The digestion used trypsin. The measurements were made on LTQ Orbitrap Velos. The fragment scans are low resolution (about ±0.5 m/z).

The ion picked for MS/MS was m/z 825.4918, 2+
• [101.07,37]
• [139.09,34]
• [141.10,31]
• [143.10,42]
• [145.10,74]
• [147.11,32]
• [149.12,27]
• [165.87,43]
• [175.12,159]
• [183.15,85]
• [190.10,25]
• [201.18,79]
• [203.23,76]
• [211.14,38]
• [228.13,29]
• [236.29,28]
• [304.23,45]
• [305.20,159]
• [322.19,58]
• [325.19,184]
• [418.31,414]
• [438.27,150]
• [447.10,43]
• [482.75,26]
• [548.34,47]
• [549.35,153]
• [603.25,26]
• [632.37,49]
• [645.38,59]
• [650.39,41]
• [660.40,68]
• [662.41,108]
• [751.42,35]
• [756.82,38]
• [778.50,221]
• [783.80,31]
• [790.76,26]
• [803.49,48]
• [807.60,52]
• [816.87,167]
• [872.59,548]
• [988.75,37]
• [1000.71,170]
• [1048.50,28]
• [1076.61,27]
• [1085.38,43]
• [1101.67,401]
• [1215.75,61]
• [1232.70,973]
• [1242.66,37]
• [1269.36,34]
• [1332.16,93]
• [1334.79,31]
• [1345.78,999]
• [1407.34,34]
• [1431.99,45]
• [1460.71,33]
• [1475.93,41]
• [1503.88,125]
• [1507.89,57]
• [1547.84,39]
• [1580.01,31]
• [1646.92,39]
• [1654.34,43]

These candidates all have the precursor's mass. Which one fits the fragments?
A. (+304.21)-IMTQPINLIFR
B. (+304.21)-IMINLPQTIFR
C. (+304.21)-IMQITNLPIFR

A

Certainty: fairly high, 90%
What each peak is: 1232.70 y10, 872.59 y7, 418.31 b1, 1101.67 y9, 778.50 b4, 1000.71 y8, 305.20 y2-NH3, 175.12 y1, 549.35 b2, 662.41 y5, 1215.75 b8, 645.38 y5-NH3, 322.19 y2, 632.37 b3-H2O, 548.34 y4, 304.23 y2-H2O, 650.39 b3, 1475.93 b10